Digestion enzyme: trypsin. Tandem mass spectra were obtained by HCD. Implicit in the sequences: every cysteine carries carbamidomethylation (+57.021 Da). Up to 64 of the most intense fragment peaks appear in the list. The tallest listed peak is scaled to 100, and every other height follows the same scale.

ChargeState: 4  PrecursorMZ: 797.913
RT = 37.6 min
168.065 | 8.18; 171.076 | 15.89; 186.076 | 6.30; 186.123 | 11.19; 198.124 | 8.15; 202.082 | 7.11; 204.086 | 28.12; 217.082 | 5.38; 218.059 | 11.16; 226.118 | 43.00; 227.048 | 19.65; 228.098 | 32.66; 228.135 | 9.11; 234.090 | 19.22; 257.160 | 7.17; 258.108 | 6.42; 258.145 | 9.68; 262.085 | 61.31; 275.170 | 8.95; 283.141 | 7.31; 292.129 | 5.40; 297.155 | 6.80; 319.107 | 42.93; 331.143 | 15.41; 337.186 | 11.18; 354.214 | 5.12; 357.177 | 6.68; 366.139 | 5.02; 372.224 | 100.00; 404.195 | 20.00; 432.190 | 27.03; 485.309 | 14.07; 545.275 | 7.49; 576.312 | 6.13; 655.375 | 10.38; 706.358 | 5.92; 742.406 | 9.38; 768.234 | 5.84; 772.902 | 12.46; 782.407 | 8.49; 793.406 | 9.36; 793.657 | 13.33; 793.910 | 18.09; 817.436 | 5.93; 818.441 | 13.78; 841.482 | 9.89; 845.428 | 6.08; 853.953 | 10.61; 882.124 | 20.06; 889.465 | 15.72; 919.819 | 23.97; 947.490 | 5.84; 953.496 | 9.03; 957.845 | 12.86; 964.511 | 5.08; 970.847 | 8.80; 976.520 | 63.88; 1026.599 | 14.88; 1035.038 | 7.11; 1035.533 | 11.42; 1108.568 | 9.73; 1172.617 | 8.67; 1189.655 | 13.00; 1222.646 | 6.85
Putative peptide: TCGLINSVKFYQASTSELYGKVQEIPQK
Confidence in the match: confident
PTMs: only the fixed ones
Theoretical neutral mass: 3187.6224 Da
Intensity explained: 75%
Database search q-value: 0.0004
Measured neutral mass: 3187.623 Da
Residues whose order the peaks leave open: T1-C2, N6-V8, S14-L18, G20-K21, Q23-E24, Q27-K28
Fragment matches: 275.170: y2 +QK, 372.224: y3 +P, 485.309: y4 +I, 742.406: y6 +QE, 841.482: y7 +V, 1026.599: y9 +GK, 1189.655: y10 +Y, 853.953: y15 2+, 889.465: y16 2+ +A, 953.496: y17 2+ +Q, 1035.038: y18 2+ +Y, 1108.568: y19 2+ +F, 1172.617: y20 2+ +K, 882.124: y23 3+ +NSV, 919.819: y24 3+ +I, 976.520: y26 3+ +GL, 262.085: b2 +TC, 319.107: b3 +G, 432.190: b4 +L, 545.275: b5 +I, 845.428: b8 +NSV, 706.358: b12 2+, 257.160: y2-H2O, 258.145: y2-NH3, 354.214: y3-H2O, 234.090: a2, 404.195: a4, 793.406: precursor-H2O 4+, 793.657: precursor-NH3 4+, 186.123: internal GK, 198.124: internal PQ-CO, 202.082: internal NS, 217.082: internal SE, 218.059: internal CG, 226.118: internal PQ, 228.135: internal IN, 258.108: internal QE, 292.129: internal YQ, 331.143: internal CGL, 357.177: internal VQE, 793.910: precursor-NH3 4+ iso1, 1035.533: y18 2+ iso1